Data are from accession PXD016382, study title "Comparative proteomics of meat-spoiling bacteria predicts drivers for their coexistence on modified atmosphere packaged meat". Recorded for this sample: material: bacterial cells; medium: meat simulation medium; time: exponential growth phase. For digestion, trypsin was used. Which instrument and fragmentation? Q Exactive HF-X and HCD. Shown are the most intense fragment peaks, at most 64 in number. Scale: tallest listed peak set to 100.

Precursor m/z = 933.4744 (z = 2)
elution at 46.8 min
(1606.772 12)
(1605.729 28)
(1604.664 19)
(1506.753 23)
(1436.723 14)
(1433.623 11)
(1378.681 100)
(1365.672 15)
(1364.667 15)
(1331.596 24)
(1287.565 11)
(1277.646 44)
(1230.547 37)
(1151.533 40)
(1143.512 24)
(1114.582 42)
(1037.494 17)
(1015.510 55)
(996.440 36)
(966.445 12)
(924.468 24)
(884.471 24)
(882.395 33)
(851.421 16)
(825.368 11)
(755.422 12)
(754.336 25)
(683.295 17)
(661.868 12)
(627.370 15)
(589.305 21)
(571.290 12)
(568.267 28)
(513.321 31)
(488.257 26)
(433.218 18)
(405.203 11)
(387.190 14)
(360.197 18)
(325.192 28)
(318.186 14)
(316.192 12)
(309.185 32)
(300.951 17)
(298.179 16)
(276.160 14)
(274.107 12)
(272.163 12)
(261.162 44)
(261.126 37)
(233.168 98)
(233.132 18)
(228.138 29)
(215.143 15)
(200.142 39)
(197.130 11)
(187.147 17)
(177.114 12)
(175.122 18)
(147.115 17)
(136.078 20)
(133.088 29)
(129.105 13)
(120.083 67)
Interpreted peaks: y1 (175.122), y5 (513.321), y6 (627.370), y7 (755.422), y8 (884.471), y9 (1015.510), y10 (1114.582), y11 (1277.646), y12 (1378.681), y13 (1506.753), b2 (261.126), b3 (360.197), b4 (488.257), b5 (589.305), b5-H2O (571.290), a2 (233.132), prec-H2O(2+) (924.468), internal PVQ (325.192), imm Y (136.078)
Ranking:
- YPVQTYVMEQNPGAIR (0.99)
Chemical formula: C83H128N22O25S
Calculated monoisotopic mass: 1864.9142 Da
Precursor mass error: +10.8 ppm
Precursor neutral mass: 1864.934 Da
Stretches of unproven order: Y1-P2, P12-I15
Probably mixed in: FLGDTTSFNGAADYEEK (2+, m/z 932.93): y1 (147.115), b2 (261.162), y2 (276.160), b3 (318.186), y3 (405.203), y4 (568.267), y5 (683.295), y6 (754.336), y7 (825.368), y8 (882.395), y9 (996.440), y10 (1143.512), y11 (1230.547), y12 (1331.596)